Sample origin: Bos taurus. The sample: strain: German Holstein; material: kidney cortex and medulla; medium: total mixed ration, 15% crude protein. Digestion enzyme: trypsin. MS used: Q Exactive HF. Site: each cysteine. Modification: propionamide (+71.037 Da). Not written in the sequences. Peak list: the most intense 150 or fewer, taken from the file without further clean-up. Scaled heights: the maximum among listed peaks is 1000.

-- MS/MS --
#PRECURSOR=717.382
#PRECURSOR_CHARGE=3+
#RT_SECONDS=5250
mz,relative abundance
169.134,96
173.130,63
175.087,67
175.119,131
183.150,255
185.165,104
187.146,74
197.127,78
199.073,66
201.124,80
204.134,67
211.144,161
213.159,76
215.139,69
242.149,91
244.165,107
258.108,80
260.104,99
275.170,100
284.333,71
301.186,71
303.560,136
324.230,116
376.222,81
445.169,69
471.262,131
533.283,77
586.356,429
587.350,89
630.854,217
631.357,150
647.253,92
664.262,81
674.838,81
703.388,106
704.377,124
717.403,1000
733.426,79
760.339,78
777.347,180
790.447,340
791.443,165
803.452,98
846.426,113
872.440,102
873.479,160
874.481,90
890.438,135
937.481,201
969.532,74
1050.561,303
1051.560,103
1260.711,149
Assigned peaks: y(6) = 586.356 | y(8) = 790.447 | y(10) = 1050.561 | int LP-CO = 183.150 | y(12)²⁺ = 630.854 | y(9) = 937.481 | b(6) = 777.347 | y(8) iso1 = 791.443 | int LP = 211.144 | y(16)²⁺ = 873.479 | y(12)²⁺ iso1 = 631.357 | y(12) = 1260.711 | b(7) = 890.438 | int PLLM(+15.99) = 471.262 | int ILP = 324.230 | y(10) iso1 = 1051.560 | b(7)-H2O = 872.440 | y(3) = 275.170 | int GW(+15.99) = 260.104 | b(5)-NH3 = 647.253 | y(4) = 376.222 | b(5) = 664.262 | b(2) = 258.108 | y(7) = 733.426 | int LT-H2O = 197.127 | b(6)-NH3 = 760.339 | int LT-CO = 187.146 | int LT = 215.139 | b(4)-NH3 = 445.169 | y(2) = 204.134
Best hit: QEFGW(+15.99)ILPLLM(+15.99)GFPLTAGK
Conf.: 75%